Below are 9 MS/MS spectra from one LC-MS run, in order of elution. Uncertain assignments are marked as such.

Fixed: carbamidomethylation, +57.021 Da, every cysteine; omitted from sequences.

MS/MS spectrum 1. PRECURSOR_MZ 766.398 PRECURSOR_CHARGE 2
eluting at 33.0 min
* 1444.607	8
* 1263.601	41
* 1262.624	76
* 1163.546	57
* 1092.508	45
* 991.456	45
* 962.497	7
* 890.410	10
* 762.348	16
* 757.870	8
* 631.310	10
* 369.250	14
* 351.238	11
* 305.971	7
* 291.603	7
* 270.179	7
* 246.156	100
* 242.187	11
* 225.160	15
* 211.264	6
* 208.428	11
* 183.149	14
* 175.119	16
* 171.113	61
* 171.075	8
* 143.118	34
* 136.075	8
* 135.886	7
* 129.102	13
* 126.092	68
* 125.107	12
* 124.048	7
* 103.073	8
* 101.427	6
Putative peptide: (+42.01)-KVVATTQMQAADAR (confidence 85%)
Modifications: acetylation on the N-terminus; Backbone bonds with an ion: 10 of 13; Taxon: Homo sapiens; Measured neutral mass: 1530.781 Da
Interpreted peaks: 143.118 = a1 | 171.113 = b1 | 175.119 = y1 | 242.187 = a2 | 246.156 = y2 | 270.179 = b2 | 351.238 = b3-H2O | 369.250 = b3 | 631.310 = y6 | 762.348 = y7 | 890.410 = y8 | 991.456 = y9 | 1092.508 = y10 | 1163.546 = y11 | 1262.624 = y12

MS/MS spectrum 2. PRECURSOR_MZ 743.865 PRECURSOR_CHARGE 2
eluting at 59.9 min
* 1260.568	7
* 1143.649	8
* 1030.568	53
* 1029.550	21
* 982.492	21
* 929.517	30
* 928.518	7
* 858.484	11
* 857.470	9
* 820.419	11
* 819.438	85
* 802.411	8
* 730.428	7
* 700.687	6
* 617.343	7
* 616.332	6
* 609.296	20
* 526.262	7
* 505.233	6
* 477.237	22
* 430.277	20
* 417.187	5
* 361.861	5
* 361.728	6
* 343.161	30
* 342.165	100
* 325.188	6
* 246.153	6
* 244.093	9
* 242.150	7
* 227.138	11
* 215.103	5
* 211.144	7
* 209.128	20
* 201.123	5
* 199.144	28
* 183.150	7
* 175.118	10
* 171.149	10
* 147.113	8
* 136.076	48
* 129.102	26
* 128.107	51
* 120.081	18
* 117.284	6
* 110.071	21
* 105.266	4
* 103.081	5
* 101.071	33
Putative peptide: (+42.01)-LADYYPINSNFK (confidence 85%)
Modifications: acetylation on the N-terminus; Backbone bonds with an ion: 6 of 11; Taxon: Homo sapiens; Measured neutral mass: 1485.715 Da
Interpreted peaks: 120.081 = immonium F | 128.107 = a1 | 129.102 = y1-H2O | 136.076 = immonium Y | 147.113 = y1 | 183.150 = internal-PI-CO | 199.144 = a2 | 209.128 = b2-H2O | 211.144 = internal-PI | 227.138 = b2 | 325.188 = internal-PIN | 342.165 = b3 | 477.237 = y4-H2O | 505.233 = b4 | 526.262 = internal-PINSN | 609.296 = y5 | 802.411 = y7-NH3 | 819.438 = y7 | 982.492 = y8 | 1260.568 = y10

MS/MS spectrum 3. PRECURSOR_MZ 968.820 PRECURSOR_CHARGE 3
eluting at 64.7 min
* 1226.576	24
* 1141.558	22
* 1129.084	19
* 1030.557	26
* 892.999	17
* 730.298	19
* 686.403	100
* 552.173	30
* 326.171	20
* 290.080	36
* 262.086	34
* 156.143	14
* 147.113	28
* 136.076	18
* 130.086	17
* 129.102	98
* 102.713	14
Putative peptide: CEFDPLHTLLLKDYQSQEPLDLTK isolated at M+1 (confidence 80%); or CEFDPLHTLLLKDYQ(+0.98)SQEPLDLTK (confidence 5%); or CEFDPLHTLLLKDYQSQ(+0.98)EPLDLTK (confidence 5%)
The extra dalton could be deamidation or an isotope peak.
Taxon: Homo sapiens; Measured neutral mass: 2903.438 Da (M+1 peak)
Interpreted peaks (best match): 129.102 = y1-H2O | 130.086 = y1-NH3 | 136.076 = immonium Y | 147.113 = y1 | 262.086 = a2 | 290.080 = b2 | 326.171 = internal-DPL | 552.173 = b4 | 686.403 = y6 | 1030.557 = y9 | 1141.558 = y10-NH3 | 1226.576 = b10

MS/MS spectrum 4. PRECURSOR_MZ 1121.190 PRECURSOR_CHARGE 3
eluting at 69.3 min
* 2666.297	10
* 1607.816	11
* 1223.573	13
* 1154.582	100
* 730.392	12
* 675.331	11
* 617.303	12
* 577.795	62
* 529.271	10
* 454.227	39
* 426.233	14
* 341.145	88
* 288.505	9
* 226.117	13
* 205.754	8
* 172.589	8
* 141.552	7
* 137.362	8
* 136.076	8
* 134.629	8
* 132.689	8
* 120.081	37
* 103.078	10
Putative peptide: LSFSDDIEQTMEEEVPQDIPPTELHFGEK isolated at M+1 (confidence 55%)
Measured neutral mass: 3360.548 Da (M+1 peak)
Interpreted peaks: 120.081 = immonium F | 226.117 = internal-PQ | 341.145 = internal-PQD | 454.227 = internal-EVPQ | 529.271 = y9^2 | 577.795 = y10^2 | 617.303 = y5 | 730.392 = y6 | 1154.582 = y10 | 1607.816 = y14

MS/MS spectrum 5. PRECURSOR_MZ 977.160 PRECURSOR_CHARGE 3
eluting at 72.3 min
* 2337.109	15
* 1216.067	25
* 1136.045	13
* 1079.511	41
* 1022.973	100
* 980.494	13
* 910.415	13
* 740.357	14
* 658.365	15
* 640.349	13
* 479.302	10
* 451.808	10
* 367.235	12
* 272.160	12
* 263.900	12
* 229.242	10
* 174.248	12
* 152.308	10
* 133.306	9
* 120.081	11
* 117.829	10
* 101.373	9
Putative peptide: LLSALCILPQPEDMNERVLEAMTER isolated at M+1 (confidence 60%)
Measured neutral mass: 2928.458 Da (M+1 peak)
Interpreted peaks: 272.160 = internal-LSA | 367.235 = b4-H2O | 640.349 = b6-H2O | 658.365 = b6 | 910.415 = y15^2 | 1022.973 = y17^2 | 1079.511 = y18^2 | 1136.045 = y19^2 | 1216.067 = y20^2

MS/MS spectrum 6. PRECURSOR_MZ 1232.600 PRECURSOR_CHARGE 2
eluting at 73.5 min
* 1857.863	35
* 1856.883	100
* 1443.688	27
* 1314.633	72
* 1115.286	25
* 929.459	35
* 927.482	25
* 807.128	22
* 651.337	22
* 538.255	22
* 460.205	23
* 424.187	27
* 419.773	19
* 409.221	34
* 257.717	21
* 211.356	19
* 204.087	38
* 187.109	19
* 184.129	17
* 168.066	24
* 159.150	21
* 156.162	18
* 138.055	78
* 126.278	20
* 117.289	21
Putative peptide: SVDSAFPFGLQ(+0.98)GNSEYLIEFSR (confidence 50%); or SVDSAFPFGLQGNSEYLIEFSR isolated at M+1 (confidence 35%)
The extra dalton could be deamidation or an isotope peak.
Taxon: Homo sapiens; Measured neutral mass: 2463.185 Da
Interpreted peaks (best match): 187.109 = b2 | 409.221 = y3 | 460.205 = b5 | 538.255 = y4 | 651.337 = y5 | 927.482 = y7 | 929.459 = y16^2 | 1314.633 = y11 | 1443.688 = y12

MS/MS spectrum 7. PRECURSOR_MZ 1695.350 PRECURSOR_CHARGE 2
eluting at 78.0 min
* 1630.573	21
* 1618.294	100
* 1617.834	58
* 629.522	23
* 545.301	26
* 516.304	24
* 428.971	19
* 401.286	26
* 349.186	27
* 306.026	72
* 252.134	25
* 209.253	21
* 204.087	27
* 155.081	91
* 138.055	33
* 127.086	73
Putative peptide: GPPPPVGPAGSGYSGGLALAEYDQPYGGFLDILR isolated at M+1 (confidence 55%); or GPPPPVGPAGSGYSGGLALAEYDQ(+0.98)PYGGFLDILR (confidence 5%)
The extra dalton could be deamidation or an isotope peak.
Measured neutral mass: 3388.685 Da (M+1 peak)
Interpreted peaks (best match): 127.086 = a2 | 155.081 = b2 | 252.134 = b3 | 349.186 = b4 | 401.286 = y3

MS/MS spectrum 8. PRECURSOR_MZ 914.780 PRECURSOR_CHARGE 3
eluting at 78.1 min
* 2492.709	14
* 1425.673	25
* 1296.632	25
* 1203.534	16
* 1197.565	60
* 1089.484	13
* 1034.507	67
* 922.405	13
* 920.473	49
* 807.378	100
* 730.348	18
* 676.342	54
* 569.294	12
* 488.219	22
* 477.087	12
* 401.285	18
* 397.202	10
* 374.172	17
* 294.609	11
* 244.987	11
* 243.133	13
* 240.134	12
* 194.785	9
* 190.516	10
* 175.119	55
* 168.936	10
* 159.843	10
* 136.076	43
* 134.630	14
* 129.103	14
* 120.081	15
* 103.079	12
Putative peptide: EKTEVEPFENIEVYNLMCDLLR isolated at M+1 (confidence 90%)
Modifications: only the fixed ones; Backbone bonds with an ion: 10 of 21; Taxon: Homo sapiens; Measured neutral mass: 2741.318 Da (M+1 peak)
Interpreted peaks: 120.081 = immonium F | 136.076 = immonium Y | 175.119 = y1 | 240.134 = b2-H2O | 243.133 = internal-IE | 401.285 = y3 | 569.294 = b5-H2O | 676.342 = y5 | 807.378 = y6 | 920.473 = y7 | 1034.507 = y8 | 1197.565 = y9 | 1203.534 = b10 | 1296.632 = y10 | 1425.673 = y11

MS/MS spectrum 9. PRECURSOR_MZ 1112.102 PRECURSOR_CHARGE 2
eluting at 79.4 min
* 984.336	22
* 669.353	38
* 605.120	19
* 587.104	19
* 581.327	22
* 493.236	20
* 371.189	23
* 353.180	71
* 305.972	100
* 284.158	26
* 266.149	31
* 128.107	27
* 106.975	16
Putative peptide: (+42.01)-LQSVQALTEIQEFISFISK (confidence 40%)
Measured neutral mass: 2222.189 Da
Interpreted peaks: 128.107 = a1 | 266.149 = b2-H2O | 284.158 = b2 | 353.180 = b3-H2O | 371.189 = b3 | 581.327 = y5 | 669.353 = b6

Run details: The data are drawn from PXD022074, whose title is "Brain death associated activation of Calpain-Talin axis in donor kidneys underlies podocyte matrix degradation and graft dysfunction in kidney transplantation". The sample derives from Homo sapiens. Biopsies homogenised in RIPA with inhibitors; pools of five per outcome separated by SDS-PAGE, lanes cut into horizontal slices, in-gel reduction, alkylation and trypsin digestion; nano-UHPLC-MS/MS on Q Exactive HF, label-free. Sample conditions: run type: fraction series; material: kidney cortex biopsy, pooled; fraction: gel slice 06. Proteins were digested with trypsin. What were the spectra measured on? Q Exactive HF.